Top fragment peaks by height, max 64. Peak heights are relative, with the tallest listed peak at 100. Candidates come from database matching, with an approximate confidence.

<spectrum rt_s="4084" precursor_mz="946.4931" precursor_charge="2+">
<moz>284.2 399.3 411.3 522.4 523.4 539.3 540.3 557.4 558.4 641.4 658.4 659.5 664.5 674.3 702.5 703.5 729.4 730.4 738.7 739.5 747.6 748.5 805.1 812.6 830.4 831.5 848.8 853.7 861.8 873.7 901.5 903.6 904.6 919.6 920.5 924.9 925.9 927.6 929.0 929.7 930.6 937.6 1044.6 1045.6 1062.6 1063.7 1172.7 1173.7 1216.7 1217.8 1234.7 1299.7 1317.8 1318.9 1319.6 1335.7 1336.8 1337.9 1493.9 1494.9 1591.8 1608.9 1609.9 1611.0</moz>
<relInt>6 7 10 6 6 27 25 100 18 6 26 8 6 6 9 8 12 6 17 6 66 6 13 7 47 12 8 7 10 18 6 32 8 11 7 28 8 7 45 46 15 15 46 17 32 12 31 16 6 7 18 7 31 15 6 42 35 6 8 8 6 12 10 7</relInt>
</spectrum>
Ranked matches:
- (cam)-LLDGTYKVDTATPANQK (85%)
Molecular formula: C82H134N22O29; Calculated mass: 1890.9687 Da; Precursor mass error: +1.6 ppm; Share of listed intensity explained: 64%; Protein's organism: Bacillus subtilis; Observed mass: 1890.972 Da; Residues the ladder does not order: G4-T5, V8-D9, T12-Q16
Fragment assignments:
ion	m/z
b2	284.2
b3	399.3
b5-H2O or y5-H2O	539.3
y5 or b5	557.4
y6-NH3	641.4
y6	658.4
y6 isotope	659.5
b6-H2O	702.5
y7	729.4
y7 isotope	730.4
y14++	747.6
y15++	805.1
y8-H2O	812.6
y8	830.4
y16++	861.8
b16++	873.7
y9-H2O	927.6
b8-H2O	929.7
precursor-H2O++	937.6
y10	1044.6
b9	1062.6
b9 isotope	1063.7
y11	1172.7
y11 isotope	1173.7
b11-H2O	1216.7
b11	1234.7
y12	1335.7
y12 isotope	1336.8
y14	1493.9
y14 isotope	1494.9
y15-NH3	1591.8
y15	1608.9
y15 isotope	1609.9

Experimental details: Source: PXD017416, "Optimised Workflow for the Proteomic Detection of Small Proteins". The sample material stems from Bacillus subtilis subsp. subtilis str. 168. Sample details: strain: 168 trp+; material: cells; extract: Lys-C digest; method: LTQ Orbitrap Elite, CID. For these spectra the fragmentation method was CID. The fragment scans are low resolution (about ±0.5 m/z).